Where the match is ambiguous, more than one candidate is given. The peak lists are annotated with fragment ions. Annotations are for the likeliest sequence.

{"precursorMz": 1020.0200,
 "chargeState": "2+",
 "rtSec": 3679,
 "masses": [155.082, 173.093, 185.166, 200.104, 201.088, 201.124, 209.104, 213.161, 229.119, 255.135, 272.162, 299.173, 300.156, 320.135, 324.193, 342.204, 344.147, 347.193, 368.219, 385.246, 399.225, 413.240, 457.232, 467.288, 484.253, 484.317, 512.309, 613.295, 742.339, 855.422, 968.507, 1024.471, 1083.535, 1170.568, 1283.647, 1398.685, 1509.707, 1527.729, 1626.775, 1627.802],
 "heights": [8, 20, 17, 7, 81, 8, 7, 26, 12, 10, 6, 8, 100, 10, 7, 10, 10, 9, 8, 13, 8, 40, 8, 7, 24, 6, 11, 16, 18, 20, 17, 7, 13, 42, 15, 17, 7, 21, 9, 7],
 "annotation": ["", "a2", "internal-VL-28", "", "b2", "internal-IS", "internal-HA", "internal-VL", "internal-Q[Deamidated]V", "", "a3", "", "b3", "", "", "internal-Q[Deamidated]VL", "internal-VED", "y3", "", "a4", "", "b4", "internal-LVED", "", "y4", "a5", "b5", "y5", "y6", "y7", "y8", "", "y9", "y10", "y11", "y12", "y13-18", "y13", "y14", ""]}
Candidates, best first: {"AQ[Deamidated]VLVEDISDILEEHAEK": "99%"}
Chemical formula: C88H143N21O34 | Intensity explained: 88% | Bonds covered: 14 of 17 | From protein: Rho guanine nucleotide exchange factor 16 (ARHGEF16, Q5VV41) | Position in protein: 352-369 | Organism: Homo sapiens | Stretches of unproven order: A1-Q2, A16-K18

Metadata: Organism of origin: Homo sapiens. The sample was digested using trypsin. Acquired with HCD fragmentation.